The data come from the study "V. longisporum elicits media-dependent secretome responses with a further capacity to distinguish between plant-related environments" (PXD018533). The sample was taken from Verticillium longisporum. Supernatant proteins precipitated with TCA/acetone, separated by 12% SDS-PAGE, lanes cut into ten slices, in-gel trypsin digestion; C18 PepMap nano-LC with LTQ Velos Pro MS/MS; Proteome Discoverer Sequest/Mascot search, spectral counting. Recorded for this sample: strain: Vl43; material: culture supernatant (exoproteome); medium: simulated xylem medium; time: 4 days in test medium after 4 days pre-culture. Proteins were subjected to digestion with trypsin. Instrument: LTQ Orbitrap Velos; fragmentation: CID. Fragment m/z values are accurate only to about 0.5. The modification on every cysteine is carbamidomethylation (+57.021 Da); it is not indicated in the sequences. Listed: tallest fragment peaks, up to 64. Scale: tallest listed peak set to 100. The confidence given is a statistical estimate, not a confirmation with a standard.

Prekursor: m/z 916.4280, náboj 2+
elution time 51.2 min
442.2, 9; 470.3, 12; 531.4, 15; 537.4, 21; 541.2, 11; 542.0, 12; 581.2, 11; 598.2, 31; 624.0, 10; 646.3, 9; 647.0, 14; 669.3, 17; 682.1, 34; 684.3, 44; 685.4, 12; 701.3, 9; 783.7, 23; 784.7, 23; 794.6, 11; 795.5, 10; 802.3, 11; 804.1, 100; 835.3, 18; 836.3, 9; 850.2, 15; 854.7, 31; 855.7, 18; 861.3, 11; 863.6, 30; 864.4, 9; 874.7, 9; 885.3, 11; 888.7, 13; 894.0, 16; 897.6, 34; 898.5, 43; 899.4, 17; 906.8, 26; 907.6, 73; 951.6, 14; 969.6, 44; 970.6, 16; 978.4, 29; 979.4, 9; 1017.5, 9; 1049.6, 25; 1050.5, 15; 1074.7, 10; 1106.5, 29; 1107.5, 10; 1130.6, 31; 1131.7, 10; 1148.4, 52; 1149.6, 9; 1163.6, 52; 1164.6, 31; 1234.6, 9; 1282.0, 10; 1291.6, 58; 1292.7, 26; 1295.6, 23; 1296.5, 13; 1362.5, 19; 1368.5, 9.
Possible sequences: {"[Gln->pyro-Glu]-QNPFAGAGHDAVFNTFR": "99%"}
Elemental formula: C83H114N24O24 | Share of listed intensity explained: 71% | Bonds covered: 11 of 16 | Stretches of unproven order: Q1-N2, P3-F4, N14-R17
Interpreted peaks:
537.4,y4
684.3,y5
783.7,y6
854.7,y7
969.6,y8
1106.5,y9
1163.6,y10
1234.6,y11
1291.6,y12
646.3,y12^2
1362.5,y13
682.1,y13^2
804.1,y15^2
470.3,b4
541.2,b5
598.2,b6
669.3,b7
863.6,b9
978.4,b10
1049.6,b11
1148.4,b12
1295.6,b13
581.2,b6-17
1130.6,b12-18
442.2,a4
907.6,parent-18^2
685.4,y5 isotope
855.7,y7 isotope
970.6,y8 isotope
979.4,b10 isotope
1050.5,b11 isotope
1107.5,y9 isotope
1131.7,b12-18 isotope
1149.6,b12 isotope
1164.6,y10 isotope
1292.7,y12 isotope
1296.5,b13 isotope